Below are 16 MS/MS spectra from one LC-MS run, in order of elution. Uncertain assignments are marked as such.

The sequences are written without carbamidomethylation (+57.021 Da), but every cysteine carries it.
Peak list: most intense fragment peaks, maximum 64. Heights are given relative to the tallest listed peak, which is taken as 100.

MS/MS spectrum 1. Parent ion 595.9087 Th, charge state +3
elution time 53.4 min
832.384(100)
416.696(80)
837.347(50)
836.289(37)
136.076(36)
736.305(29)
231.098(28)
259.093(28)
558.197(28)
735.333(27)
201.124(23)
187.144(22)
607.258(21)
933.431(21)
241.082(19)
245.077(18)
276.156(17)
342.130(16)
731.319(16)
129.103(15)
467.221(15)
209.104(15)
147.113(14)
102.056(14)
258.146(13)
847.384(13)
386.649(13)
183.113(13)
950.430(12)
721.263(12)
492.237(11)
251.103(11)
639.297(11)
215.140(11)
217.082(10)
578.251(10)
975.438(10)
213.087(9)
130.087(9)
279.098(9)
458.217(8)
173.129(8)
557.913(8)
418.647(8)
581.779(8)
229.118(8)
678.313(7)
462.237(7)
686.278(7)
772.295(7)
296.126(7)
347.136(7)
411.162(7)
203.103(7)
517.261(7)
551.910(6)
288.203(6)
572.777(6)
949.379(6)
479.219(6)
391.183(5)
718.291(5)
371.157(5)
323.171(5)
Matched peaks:
147.113	y1 +K
276.156	y2 +E
391.183	y3 +D
492.237	y4 +T
607.258	y5 +D
736.305	y6 +E
837.347	y7 +T
950.430	y8 +I
209.104	b2 +AH
411.162	b4 +SD
558.197	b5 +M(ox)
721.263	b6 +Y
836.289	b7 +D
418.647	b7++
949.379	b8 +I
129.103	y1-H2O
130.087	y1-NH3
258.146	y2-H2O
718.291	y6-H2O
772.295	b7-CH4SO
102.056	imm E
136.076	imm Y
Proposed peptide: AHSDM(ox)YDITEDTDEK - 99%
PTMs: oxidation on M5 | Theoretical neutral mass: 1784.7047 Da | Explained intensity: 36% | Protein's organism: Gallus gallus
Probable co-eluting peptide: EETPGSEWEK, charge 2, m/z 596.26; its peaks: b2 259.093, y3 462.237, y5 678.313, y6 735.333, y7 832.384, y8 933.431

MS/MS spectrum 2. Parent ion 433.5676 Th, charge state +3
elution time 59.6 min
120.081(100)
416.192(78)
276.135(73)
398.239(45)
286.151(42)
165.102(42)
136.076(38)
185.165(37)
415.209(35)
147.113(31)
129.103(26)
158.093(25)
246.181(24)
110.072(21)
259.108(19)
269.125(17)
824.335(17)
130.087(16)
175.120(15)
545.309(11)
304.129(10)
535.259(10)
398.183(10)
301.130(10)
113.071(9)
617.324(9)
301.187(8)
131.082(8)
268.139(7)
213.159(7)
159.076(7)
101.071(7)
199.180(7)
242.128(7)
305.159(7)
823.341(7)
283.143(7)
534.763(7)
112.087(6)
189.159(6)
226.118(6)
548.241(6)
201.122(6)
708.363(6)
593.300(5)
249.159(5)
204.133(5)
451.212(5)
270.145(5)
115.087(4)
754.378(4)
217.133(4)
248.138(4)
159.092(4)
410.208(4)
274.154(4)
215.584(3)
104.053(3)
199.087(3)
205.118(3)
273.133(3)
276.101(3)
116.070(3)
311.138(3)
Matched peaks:
147.113	y1 +K
246.181	y2 +V
617.324	y7
754.378	y8 +H
593.300	y12++
213.159	b2 +LV
398.239	b4 +QG
545.309	b5 +F
129.103	y1-H2O
130.087	y1-NH3
534.763	y11-H2O++
535.259	y11-NH3++
185.165	a2
101.071	imm Q
110.072	imm H
120.081	imm F
Proposed peptide: LVQGFHGAGADVK - 80%

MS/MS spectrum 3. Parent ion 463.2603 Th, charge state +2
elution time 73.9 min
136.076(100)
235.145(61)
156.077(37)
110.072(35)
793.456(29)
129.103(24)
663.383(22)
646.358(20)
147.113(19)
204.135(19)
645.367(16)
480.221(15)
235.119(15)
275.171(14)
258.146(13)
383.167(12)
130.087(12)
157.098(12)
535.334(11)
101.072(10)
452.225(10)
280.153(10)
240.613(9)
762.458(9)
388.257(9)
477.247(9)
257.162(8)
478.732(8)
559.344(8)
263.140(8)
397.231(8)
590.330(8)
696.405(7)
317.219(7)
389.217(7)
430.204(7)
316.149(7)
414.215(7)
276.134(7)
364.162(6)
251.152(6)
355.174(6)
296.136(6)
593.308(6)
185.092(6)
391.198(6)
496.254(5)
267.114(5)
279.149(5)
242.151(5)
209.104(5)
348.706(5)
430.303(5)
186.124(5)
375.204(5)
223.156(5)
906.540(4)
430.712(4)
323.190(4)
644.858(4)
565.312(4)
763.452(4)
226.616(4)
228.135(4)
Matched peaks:
147.113	y1 +K
275.171	y2 +Q
388.257	y3 +I
535.334	y4 +F
663.383	y5 +Q
762.458	y6 +V
263.140	b2 +YV
391.198	b3 +Q
129.103	y1-H2O
130.087	y1-NH3
257.162	y2-H2O
258.146	y2-NH3
646.358	y5-NH3
235.145	a2
375.204	int VQF
389.217	int QFI
101.072	imm Q
136.076	imm Y
Proposed peptide: YVQFIQK - 95%
PTMs: none | Theoretical neutral mass: 924.5069 Da | Explained intensity: 46% | Protein's organism: Gallus gallus

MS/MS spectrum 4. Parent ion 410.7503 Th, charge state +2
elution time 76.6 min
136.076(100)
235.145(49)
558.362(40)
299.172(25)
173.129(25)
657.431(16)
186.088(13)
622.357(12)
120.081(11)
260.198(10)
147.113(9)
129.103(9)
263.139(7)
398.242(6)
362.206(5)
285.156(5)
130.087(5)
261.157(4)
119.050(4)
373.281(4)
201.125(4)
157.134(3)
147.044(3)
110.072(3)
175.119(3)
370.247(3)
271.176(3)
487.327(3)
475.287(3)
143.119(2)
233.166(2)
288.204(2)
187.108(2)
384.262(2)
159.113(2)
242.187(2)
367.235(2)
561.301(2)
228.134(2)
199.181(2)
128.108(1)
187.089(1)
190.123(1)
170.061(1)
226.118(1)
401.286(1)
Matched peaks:
147.113	y1 +K
260.198	y2 +L
373.281	y3 +L
487.327	y4 +N
558.362	y5 +A
657.431	y6 +V
263.139	b2 +YV
561.301	b5 +ANL
129.103	y1-H2O
130.087	y1-NH3
242.187	y2-H2O
235.145	a2
186.088	int AN
228.134	int NL
285.156	int VAN
299.172	int ANL
398.242	int VANL
136.076	imm Y
187.089	int AN iso1
Proposed peptide: YVANLLK - 45%; YVANLIK - 45%

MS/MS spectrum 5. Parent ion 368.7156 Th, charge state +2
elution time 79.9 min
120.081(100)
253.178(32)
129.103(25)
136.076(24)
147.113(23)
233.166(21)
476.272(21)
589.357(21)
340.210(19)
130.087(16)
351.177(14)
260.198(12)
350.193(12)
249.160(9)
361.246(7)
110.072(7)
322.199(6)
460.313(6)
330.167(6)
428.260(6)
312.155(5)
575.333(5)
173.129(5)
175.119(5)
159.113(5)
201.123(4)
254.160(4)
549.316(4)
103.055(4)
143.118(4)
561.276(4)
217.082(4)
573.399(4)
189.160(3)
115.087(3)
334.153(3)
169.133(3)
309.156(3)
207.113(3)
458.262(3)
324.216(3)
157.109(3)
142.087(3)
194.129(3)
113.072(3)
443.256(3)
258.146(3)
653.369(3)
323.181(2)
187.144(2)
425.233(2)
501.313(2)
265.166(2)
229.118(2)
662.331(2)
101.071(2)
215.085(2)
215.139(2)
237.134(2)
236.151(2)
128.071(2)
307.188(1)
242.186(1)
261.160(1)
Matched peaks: none made
Proposed peptide: unknown

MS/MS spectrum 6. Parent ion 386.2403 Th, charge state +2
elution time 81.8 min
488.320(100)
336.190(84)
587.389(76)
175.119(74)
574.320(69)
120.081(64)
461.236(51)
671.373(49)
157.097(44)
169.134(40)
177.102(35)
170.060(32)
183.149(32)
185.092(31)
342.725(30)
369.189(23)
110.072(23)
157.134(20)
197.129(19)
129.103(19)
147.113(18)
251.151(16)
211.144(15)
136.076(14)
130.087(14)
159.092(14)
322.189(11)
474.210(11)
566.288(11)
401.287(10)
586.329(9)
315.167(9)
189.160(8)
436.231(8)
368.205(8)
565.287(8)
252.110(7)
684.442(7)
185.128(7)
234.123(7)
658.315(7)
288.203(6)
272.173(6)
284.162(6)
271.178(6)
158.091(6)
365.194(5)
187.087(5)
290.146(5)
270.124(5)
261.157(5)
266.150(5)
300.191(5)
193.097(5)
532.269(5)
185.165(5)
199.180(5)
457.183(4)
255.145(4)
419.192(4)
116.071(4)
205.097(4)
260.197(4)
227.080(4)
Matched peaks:
175.119	y1 +R
288.203	y2 +L
401.287	y3 +L
488.320	y4 +S
587.389	y5 +V
684.442	y6 +P
342.725	y6++
185.092	b2 +SP
284.162	b3 +V
158.091	y1-NH3
271.178	y2-NH3
266.150	b3-H2O
157.097	a2
300.191	int VSL
Proposed peptide: SPVSLLR - 95%
PTMs: none | Theoretical neutral mass: 770.4650 Da | Explained intensity: 33%

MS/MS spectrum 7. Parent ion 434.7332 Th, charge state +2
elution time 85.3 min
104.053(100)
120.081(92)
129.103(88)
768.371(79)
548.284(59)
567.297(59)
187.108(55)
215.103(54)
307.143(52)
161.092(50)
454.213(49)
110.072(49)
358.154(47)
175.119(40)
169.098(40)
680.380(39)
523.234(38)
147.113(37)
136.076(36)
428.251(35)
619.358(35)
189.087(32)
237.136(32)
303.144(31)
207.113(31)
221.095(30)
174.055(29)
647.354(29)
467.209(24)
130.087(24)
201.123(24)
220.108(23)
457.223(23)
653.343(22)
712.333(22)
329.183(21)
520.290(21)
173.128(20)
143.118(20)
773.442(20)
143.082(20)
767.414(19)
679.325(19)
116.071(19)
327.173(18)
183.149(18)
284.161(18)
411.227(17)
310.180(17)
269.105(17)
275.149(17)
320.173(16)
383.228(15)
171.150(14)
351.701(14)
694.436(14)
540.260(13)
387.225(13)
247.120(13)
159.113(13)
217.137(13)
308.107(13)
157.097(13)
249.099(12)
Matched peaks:
147.113	y1 +K
307.143	y2 +C
454.213	y3 +F
567.297	y4 +L
680.380	y5 +I
767.414	y6 +S
189.087	b2 +TS
129.103	y1-H2O
130.087	y1-NH3
284.161	b3-H2O
161.092	a2
120.081	imm F
Proposed peptide: TSILFCK - 95%
PTMs: only the fixed ones | Theoretical neutral mass: 867.4524 Da | Explained intensity: 28% | Protein's organism: Gallus gallus

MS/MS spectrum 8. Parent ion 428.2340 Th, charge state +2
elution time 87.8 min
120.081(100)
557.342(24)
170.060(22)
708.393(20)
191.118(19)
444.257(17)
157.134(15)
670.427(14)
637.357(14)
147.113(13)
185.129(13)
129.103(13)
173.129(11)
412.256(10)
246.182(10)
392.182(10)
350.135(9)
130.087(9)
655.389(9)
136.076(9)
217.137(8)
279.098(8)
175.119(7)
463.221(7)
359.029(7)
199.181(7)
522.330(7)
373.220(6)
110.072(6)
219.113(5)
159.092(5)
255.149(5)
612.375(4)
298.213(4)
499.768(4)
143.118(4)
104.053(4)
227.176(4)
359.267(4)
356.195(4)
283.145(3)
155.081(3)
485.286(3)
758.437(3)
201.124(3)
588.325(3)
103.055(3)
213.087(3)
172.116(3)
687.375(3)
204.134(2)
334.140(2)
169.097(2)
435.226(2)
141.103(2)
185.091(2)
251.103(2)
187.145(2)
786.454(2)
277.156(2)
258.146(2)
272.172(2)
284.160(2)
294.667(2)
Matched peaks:
147.113	y1 +K
246.182	y2 +V
359.267	y3 +L
522.330	y4 +Y
637.357	y5 +D
708.393	y6 +A
219.113	b2 +FA
334.140	b3 +D
129.103	y1-H2O
130.087	y1-NH3
191.118	a2
350.135	int ADY
392.182	int DYL
463.221	int ADYL
120.081	imm F
136.076	imm Y
Proposed peptide: FADYLVK - 95%
PTMs: none | Theoretical neutral mass: 854.4538 Da | Explained intensity: 47%

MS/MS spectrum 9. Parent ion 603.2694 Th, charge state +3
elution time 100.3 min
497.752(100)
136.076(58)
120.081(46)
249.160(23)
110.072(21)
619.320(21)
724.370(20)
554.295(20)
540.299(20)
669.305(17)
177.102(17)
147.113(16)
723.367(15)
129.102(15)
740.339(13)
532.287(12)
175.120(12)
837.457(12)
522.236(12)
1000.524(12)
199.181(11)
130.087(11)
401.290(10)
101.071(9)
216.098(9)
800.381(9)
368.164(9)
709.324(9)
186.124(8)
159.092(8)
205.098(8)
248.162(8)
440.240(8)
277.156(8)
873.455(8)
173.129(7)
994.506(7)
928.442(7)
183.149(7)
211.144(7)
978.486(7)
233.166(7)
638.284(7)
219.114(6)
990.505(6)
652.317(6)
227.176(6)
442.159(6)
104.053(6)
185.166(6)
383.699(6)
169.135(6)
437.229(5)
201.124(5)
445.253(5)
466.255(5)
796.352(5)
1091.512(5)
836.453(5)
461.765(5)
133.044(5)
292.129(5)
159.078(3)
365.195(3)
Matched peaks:
147.113	y1 +K
522.236	y5
669.305	y6 +F
740.339	y7 +A
442.159	b3 +(ac)-MMH
638.284	b5 +PV
709.324	b6 +A
796.352	b7 +S
129.102	y1-H2O
130.087	y1-NH3
186.124	y2-H2O
216.098	int GTG
104.053	imm M
110.072	imm H
120.081	imm F
133.044	imm C(cam)
Proposed peptide: (ac)-MMHPVASSNAAFCGTGK - 98%
PTMs: acetylation on the N-terminus | Theoretical neutral mass: 1806.7851 Da | Explained intensity: 26% | Protein's organism: Gallus gallus

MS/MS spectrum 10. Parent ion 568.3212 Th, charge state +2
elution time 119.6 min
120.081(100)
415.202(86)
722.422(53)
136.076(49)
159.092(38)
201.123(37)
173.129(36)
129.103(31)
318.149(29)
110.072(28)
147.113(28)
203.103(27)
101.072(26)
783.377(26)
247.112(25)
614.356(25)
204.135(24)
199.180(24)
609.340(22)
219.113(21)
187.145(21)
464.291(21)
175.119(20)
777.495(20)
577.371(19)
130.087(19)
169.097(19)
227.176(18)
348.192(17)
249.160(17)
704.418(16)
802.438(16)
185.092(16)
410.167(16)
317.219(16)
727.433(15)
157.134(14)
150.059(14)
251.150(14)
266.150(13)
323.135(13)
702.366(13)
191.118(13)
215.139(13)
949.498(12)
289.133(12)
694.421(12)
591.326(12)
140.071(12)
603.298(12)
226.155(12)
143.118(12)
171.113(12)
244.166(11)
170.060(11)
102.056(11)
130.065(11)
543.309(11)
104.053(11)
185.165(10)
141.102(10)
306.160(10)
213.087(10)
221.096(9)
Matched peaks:
147.113	y1 +K
204.135	y2 +G
317.219	y3 +L
464.291	y4 +F
577.371	y5 +I
777.495	y7 +SI
129.103	y1-H2O
130.087	y1-NH3
213.087	b2-H2O
102.056	a1
203.103	a2
101.072	imm Q
120.081	imm F
Proposed peptide: ETQSIIFLGK - 90%
PTMs: none | Theoretical neutral mass: 1134.6285 Da | Explained intensity: 26%

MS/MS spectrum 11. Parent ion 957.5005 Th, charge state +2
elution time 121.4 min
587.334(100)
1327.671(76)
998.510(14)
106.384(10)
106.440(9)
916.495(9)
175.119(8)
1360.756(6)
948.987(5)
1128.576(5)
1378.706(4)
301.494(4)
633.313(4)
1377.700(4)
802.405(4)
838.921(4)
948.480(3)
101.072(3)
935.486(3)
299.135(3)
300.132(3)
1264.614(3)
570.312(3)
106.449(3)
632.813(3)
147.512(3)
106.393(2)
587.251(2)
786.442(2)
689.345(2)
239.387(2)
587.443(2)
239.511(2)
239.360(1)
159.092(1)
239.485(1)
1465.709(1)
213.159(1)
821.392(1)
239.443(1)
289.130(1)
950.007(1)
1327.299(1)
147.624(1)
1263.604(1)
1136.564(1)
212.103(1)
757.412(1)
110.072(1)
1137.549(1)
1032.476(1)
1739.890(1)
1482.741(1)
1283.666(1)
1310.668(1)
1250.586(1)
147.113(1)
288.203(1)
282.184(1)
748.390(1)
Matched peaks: none made
Proposed peptide: no reliable match

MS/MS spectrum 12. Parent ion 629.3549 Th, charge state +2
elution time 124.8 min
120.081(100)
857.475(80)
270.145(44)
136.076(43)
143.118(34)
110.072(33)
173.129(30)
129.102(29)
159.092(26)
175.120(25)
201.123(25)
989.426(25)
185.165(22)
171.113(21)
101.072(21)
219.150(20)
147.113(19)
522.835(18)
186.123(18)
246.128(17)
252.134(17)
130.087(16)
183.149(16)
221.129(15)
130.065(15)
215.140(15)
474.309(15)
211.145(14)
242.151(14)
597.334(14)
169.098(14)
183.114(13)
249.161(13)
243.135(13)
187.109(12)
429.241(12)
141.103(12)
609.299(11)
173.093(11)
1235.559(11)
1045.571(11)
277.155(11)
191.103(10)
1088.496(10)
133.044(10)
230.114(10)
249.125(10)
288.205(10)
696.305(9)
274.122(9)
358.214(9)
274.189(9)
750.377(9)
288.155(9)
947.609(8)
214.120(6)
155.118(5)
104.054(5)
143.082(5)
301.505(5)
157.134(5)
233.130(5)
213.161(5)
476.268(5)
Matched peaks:
147.113	y1 +K
857.475	y8
429.241	y8++
201.123	b2 +LS
288.155	b3 +S
129.102	y1-H2O
130.087	y1-NH3
183.114	b2-H2O
270.145	b3-H2O
173.129	a2
Proposed peptide: LSSIPDSLANLK - 75%

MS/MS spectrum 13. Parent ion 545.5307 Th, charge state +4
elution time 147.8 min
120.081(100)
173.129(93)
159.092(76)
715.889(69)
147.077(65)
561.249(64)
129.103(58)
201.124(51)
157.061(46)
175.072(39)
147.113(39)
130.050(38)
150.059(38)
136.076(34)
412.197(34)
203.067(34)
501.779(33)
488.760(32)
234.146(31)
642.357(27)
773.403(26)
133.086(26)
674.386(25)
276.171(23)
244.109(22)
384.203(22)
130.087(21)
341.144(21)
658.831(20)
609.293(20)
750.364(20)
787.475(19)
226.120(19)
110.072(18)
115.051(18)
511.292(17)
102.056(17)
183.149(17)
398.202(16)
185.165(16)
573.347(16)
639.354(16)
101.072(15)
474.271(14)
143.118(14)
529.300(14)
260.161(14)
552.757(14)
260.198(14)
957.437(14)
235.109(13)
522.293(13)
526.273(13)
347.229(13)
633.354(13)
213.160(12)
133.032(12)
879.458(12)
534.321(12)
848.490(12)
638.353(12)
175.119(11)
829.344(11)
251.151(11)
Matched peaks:
147.113	y1 +K
829.344	y6
957.437	y7 +K
552.757	y8++ +F
609.293	y9++ +L
658.831	y10++ +V
750.364	b6
129.103	y1-H2O
130.087	y1-NH3
529.300	b9-H2O++
102.056	imm E
120.081	imm F
136.076	imm Y
Proposed peptide: YKDTELIVLFKEEYCTK - 90%
PTMs: only the fixed ones | Theoretical neutral mass: 2178.0919 Da | Explained intensity: 22%

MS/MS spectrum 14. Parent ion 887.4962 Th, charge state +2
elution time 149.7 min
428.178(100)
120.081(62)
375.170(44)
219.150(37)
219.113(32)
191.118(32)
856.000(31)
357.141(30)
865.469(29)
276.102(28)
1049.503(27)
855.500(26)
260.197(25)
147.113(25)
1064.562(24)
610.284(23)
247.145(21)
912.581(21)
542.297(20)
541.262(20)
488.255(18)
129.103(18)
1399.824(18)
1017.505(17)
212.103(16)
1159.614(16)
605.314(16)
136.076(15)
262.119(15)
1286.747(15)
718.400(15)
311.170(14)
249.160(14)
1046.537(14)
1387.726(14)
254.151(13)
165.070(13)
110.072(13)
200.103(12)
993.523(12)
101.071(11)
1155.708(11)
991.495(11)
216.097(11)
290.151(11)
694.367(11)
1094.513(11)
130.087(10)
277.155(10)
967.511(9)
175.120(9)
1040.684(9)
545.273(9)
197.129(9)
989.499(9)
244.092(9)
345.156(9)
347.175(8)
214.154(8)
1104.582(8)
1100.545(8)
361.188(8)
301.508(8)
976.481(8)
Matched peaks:
147.113	y1 +K
260.197	y2 +L
912.581	y8
1040.684	y9 +K
1155.708	y10 +D
1286.747	y11 +M
1399.824	y12 +L
276.102	b2 +M(ox)Q
375.170	b3 +V
488.255	b4 +L
129.103	y1-H2O
130.087	y1-NH3
212.103	b2-CH4SO
311.170	b3-CH4SO
347.175	a3
855.500	precursor-CH4SO++
101.071	imm Q
856.000	precursor-CH4SO++ iso1
Proposed peptide: M(ox)QVLMDKPELTLVLK - 99%
PTMs: oxidation on M1 | Theoretical neutral mass: 1772.9780 Da | Explained intensity: 30% | Protein's organism: Gallus gallus

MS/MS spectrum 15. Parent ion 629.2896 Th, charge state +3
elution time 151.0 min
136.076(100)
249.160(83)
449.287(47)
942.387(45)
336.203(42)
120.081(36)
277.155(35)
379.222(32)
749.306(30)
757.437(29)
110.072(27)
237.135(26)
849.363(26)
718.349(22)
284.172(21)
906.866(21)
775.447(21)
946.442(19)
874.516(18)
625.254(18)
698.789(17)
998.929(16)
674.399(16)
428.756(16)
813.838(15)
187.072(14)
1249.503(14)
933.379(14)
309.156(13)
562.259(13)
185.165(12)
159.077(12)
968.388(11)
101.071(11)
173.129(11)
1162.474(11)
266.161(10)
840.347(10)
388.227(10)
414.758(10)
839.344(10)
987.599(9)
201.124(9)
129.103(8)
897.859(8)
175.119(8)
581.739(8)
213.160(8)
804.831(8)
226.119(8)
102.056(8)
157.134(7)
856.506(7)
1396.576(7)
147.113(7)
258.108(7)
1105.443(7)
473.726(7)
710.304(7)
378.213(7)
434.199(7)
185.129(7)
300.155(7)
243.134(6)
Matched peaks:
175.119	y1 +R
434.199	y4 +SGD
562.259	y5 +Q
718.349	y7 +GV
946.442	y9 +PM
473.726	y9++
243.134	b2 +LE
101.071	imm Q
102.056	imm E
120.081	imm F
136.076	imm Y
Proposed peptide: LELNYCFPMGVQSGDR - 90%
PTMs: only the fixed ones | Theoretical neutral mass: 1884.8499 Da | Explained intensity: 21%
Probable co-eluting peptide: VHVLPQTVLYIADAETFSGHEECHEHK, charge 5, m/z 630.10; its peaks: y1 147.113, b2 237.135, y2 284.172, b3 336.203, b4 449.287, b6 674.399, y5 710.304, b7 775.447, y6 839.344, b8 874.516, y7 968.388, b9 987.599, y8 1105.443, y9 1162.474, y10 1249.503, y11 1396.576

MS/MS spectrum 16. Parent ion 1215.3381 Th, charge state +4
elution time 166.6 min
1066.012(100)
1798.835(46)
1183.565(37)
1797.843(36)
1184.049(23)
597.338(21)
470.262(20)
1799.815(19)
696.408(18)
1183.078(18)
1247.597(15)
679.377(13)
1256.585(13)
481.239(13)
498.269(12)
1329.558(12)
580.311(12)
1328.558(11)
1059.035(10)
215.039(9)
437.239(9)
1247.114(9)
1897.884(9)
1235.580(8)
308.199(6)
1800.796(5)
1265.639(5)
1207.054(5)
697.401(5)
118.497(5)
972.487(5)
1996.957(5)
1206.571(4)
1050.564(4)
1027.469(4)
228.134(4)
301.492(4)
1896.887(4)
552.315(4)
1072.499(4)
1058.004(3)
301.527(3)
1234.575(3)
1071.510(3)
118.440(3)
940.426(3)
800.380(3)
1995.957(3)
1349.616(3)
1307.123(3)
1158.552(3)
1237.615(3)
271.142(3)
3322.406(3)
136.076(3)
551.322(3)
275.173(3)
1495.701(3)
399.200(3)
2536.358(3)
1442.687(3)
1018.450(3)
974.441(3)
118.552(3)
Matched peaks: none made
Proposed peptide: no reliable match

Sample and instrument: Conditions of this sample: organism: Gallus gallus; fraction: high-pH fraction 7. Proteins were subjected to digestion with trypsin. The spectra come from Q Exactive, and fragmentation was by HCD.